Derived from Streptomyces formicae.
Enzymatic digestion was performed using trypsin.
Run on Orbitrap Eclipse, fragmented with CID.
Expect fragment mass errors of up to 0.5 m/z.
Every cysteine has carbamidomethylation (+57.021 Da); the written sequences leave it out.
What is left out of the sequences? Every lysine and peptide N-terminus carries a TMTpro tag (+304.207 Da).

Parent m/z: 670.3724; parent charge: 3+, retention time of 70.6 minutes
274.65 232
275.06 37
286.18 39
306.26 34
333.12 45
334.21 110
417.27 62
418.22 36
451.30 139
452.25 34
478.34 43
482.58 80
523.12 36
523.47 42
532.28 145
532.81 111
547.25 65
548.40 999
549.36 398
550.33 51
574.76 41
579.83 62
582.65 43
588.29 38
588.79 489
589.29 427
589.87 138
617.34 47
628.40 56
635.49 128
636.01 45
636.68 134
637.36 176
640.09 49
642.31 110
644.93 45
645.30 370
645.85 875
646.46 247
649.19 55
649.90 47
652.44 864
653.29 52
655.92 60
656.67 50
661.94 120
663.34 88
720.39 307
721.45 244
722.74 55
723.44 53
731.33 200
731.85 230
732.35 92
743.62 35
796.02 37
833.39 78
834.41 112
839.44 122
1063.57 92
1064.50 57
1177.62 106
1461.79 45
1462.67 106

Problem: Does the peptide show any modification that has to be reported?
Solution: No, nothing to report.

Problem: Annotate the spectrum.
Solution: y2²⁺ or b2²⁺ at 274.65, y5²⁺ at 417.27, y1 at 451.30, y1 M+1 at 452.25, b7²⁺ at 532.28, b2 at 547.25, y2 at 548.40, y2 M+1 at 549.36, y8²⁺ at 588.29, b8²⁺ at 589.29, b9²⁺ at 645.85, y3 at 663.34, y4 at 720.39, b11²⁺ at 731.33, y5 at 833.39, b5 at 834.41, b7 at 1063.57, b7 M+1 at 1064.50, b11 at 1461.79, y11 at 1462.67

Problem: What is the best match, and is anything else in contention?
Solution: EISEANDILGDPK
Probability: 99%
Also possible: nothing close

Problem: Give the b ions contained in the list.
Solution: b2, b5, b7, b8, b9 and b11.

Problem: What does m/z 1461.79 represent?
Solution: That peak, m/z 1461.79, is b11: the first 11 residues (EISEANDILGD), charge 1+.